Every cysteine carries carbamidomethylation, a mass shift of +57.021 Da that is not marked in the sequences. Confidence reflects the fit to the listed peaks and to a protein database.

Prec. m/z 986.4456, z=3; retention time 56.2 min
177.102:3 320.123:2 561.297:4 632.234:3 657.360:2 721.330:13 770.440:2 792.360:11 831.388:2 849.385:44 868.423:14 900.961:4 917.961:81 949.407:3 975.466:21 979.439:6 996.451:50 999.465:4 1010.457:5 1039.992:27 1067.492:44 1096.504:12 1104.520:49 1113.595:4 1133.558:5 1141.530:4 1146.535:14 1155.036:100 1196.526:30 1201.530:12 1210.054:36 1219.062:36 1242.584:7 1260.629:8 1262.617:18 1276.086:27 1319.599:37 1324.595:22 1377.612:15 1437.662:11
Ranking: {"GFDSNQTEEDVRAALQEAFGACGEVTR": "99%"}
Modifications: only the fixed ones; Formula: C122H189N37O47S; Mass error: -3.6 ppm; Bond coverage: 18 of 26; Precursor neutral mass: 2956.315 Da
Matched peaks:
m/z 561.297: y5
m/z 721.330: y6
m/z 792.360: y7
m/z 849.385: y8
m/z 996.451: y9
m/z 1067.492: y10
m/z 1196.526: y11
m/z 1324.595: y12
m/z 1437.662: y13
m/z 868.423: y16(2+)
m/z 917.961: y17(2+)
m/z 975.466: y18(2+)
m/z 1039.992: y19(2+)
m/z 1104.520: y20(2+)
m/z 1155.036: y21(2+)
m/z 1219.062: y22(2+)
m/z 1276.086: y23(2+)
m/z 1319.599: y24(2+)
m/z 320.123: b3
m/z 979.439: y9-NH3
m/z 1146.535: y21-NH3(2+)
m/z 1210.054: y22-H2O(2+)
m/z 632.234: b6-NH3
m/z 177.102: a2

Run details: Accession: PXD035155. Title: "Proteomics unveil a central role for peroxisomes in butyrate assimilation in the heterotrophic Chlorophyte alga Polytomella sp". This sample is of Polytomella sp. SAG 198.80 origin. Experimental condition: strain: SAG 198.80; material: cells; medium: HBP medium with butyrate (1 gC/L); time: exponential growth phase. Protease used: trypsin. Spectra were acquired on Q Exactive HF.